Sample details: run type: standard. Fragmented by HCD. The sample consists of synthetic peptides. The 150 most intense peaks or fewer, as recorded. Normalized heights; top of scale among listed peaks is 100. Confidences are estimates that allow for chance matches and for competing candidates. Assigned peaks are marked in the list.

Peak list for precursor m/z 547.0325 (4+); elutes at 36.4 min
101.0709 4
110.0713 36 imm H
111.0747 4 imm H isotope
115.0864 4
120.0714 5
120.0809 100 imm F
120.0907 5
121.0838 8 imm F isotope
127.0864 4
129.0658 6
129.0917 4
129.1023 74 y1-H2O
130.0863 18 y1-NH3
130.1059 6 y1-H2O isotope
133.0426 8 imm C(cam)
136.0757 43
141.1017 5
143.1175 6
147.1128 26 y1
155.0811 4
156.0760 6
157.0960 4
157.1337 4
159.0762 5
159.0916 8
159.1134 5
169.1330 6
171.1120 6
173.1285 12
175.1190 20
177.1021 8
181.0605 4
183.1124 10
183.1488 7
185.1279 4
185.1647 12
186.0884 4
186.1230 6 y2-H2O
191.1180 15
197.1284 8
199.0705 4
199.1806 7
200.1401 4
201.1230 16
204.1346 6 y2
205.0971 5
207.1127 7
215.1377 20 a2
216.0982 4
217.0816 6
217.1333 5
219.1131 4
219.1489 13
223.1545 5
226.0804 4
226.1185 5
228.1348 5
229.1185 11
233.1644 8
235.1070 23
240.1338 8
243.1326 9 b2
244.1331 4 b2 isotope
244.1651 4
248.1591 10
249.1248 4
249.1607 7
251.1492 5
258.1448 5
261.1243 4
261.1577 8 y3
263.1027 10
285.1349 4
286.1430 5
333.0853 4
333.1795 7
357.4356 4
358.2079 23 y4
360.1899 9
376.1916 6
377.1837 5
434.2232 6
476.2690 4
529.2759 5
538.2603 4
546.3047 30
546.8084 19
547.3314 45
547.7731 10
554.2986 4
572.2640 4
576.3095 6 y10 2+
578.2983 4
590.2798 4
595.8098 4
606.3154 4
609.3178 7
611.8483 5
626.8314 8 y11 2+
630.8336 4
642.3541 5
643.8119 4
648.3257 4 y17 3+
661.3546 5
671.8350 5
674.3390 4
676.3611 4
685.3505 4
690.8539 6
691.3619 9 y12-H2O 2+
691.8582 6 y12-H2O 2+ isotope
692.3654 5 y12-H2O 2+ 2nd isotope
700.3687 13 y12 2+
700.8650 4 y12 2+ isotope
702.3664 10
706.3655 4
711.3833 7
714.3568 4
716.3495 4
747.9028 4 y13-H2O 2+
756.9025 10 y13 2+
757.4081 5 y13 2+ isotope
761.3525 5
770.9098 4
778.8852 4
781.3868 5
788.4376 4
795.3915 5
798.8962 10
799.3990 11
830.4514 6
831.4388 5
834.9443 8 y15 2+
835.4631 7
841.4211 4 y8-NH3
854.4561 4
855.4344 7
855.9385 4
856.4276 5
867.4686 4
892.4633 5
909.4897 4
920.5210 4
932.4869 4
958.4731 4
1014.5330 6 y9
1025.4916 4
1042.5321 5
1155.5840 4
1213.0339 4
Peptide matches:
- LEC(cam)NGVIFTHRNLC(cam)LPGGK, 99%
PTMs: carbamidomethylation on C3 and carbamidomethylation on C14
Formula: C94H153N29O27S2
Theoretical neutral mass: 2184.0932 Da
Matched intensity: 35%
Observed mass: 2184.101 Da